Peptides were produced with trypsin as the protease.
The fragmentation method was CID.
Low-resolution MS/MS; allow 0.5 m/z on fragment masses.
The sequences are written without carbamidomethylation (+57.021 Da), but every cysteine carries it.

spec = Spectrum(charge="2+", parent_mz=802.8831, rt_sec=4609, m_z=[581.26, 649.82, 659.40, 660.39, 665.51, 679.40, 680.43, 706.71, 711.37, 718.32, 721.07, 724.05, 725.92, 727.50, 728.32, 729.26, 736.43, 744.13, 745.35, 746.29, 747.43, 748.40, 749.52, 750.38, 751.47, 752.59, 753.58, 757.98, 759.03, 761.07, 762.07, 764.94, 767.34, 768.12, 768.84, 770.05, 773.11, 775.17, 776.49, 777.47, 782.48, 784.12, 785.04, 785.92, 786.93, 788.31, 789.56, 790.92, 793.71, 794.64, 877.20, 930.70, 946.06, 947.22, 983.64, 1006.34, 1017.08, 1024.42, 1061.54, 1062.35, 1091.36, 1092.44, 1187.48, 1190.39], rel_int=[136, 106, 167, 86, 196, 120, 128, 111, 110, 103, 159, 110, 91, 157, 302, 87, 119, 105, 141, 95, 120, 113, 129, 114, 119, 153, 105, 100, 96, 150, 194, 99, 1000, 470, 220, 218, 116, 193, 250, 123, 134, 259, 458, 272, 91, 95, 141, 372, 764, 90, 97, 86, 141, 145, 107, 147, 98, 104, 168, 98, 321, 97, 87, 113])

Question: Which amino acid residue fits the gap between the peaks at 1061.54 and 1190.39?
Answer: The gap is 128.85, which matches glutamate (E), residue mass 129.04.

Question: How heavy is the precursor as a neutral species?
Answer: Multiplying (m/z − 1.00728) by 2 gives a neutral mass of 1603.752 Da.

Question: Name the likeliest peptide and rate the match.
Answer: TSILEDFAFYENR [almost certain]

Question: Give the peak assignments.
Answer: [(581.26, "y4"), (728.32, "y5"), (1061.54, "y8"), (1190.39, "y9"), (752.59, "y12++"), (659.40, "b6"), (1024.42, "b9"), (1187.48, "b10"), (793.71, "parent-H2O++"), (660.39, "b6 iso1"), (729.26, "y5 iso1"), (1062.35, "y8 iso1")]

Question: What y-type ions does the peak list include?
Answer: y4, y5, y8, y9 and y12.

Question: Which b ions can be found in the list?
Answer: b6, b9 and b10.

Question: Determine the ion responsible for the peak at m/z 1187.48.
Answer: m/z 1187.48: b10, the first 10 residues (TSILEDFAFY), charge 1+.

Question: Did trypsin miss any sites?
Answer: No.